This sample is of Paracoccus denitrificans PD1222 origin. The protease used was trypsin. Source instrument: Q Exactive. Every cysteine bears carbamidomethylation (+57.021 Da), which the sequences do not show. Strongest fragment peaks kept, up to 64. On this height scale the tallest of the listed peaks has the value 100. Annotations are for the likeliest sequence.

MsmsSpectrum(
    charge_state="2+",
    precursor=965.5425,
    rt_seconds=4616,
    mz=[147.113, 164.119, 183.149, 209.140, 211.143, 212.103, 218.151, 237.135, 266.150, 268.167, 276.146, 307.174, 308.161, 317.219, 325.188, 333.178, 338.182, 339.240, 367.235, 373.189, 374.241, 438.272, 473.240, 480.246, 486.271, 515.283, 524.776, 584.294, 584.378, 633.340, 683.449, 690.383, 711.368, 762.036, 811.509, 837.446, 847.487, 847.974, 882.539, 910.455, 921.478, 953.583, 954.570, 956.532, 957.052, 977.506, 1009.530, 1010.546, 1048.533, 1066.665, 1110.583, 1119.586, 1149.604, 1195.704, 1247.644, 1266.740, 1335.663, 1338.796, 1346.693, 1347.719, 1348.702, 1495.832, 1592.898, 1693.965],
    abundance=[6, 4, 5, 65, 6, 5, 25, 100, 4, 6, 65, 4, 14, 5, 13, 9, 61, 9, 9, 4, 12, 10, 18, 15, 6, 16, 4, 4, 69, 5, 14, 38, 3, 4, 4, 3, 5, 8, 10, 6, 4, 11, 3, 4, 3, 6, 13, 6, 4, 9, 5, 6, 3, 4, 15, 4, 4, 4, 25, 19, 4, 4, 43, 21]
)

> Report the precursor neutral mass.
It comes to 1929.070 Da, via (m/z − 1.00728) × 2.

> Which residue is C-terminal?
Lysine, K.

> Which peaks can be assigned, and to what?
y1 (147.113), y2 (218.151), y3 (317.219), y4 (374.241), y6 (584.378), y7 (683.449), y8 (811.509), y9 (882.539), y10 (953.583), y11 (1066.665), y12 (1195.704), y13 (1266.740), y16 (1495.832), y17 (1592.898), y18 (1693.965), y18++ (847.487), b2 (237.135), b3 (338.182), b10 (977.506), b11 (1048.533), b11++ (524.776), b12 (1119.586), b13 (1247.644), b14 (1346.693), b10-H2O++ (480.246), b18-H2O++ (847.974), a2 (209.140), precursor-H2O++ (956.532), int PL-CO (183.149), int PL (211.143), int PLG (268.167), int QVP (325.188), int VPLG (367.235), int QVPL (438.272)

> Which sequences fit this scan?
HVTPGTAAELAAQVPLGVAK, probability 99%